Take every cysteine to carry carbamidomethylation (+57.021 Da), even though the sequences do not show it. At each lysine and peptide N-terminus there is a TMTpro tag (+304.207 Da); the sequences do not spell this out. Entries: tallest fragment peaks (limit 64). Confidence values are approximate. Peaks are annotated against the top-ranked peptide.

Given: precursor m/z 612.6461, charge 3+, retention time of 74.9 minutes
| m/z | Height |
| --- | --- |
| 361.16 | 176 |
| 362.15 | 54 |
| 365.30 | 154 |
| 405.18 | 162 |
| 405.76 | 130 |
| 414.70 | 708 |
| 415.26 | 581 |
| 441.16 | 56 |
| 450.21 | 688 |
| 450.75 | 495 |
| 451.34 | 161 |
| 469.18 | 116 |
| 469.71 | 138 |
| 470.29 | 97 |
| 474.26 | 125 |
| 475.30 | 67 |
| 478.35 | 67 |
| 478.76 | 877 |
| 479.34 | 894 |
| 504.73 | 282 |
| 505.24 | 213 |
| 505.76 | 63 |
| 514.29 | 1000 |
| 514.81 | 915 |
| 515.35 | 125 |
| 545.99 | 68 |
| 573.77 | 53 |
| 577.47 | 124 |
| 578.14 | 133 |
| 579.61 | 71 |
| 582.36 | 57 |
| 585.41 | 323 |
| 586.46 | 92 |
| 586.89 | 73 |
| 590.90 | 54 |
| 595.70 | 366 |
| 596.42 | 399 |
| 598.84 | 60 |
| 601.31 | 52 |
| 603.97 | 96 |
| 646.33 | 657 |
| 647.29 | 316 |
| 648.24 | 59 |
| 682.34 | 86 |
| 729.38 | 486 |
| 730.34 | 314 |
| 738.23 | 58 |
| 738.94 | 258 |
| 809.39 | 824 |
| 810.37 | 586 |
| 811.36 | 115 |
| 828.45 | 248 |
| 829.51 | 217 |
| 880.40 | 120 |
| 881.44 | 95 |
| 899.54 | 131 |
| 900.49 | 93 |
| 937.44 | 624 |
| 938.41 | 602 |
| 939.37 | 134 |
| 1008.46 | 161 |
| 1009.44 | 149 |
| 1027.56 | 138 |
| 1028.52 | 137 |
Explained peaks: 361.16 is y3 | 474.26 is y4 | 646.33 is y6 | 809.39 is y7 | 405.18 is y7++ | 880.40 is y8 | 441.16 is y8++ | 937.44 is y9 | 469.71 is y9++ | 1008.46 is y10 | 504.73 is y10++ | 729.38 is b3 | 828.45 is b4 | 899.54 is b5 | 1027.56 is b7 | 514.29 is b7++ | 595.70 is b8++ | 682.34 is b10++ | 586.89 is b8-H2O++ | 362.15 is y3 13C | 647.29 is y6 13C | 900.49 is b5 13C
Candidate: YFNVAGAYDGLGER
Match probability: 99%
Formula: C77[13C]7H123N19[15N]2O25
Calculated monoisotopic mass: 1834.9175 Da
Explained intensity: 37%
Bond coverage: 8 of 13
From protein: UDP-glucose 4-epimerase (KY5_0697c, A0A291Q2J6)
Taxon: Streptomyces formicae
Neutral mass: 1834.916 Da
Residues whose order the peaks leave open: Y1-N3, D9-G10, G12-R14

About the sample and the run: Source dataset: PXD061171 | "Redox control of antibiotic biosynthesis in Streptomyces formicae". The sample material stems from Streptomyces formicae. Conditions of this sample: material: whole-cell biomass; medium: SFM agar; time: 5 days growth. The enzyme used for digestion was trypsin. These are CID spectra acquired on Orbitrap Eclipse. Fragments were measured at unit resolution, so match them within 0.5 m/z.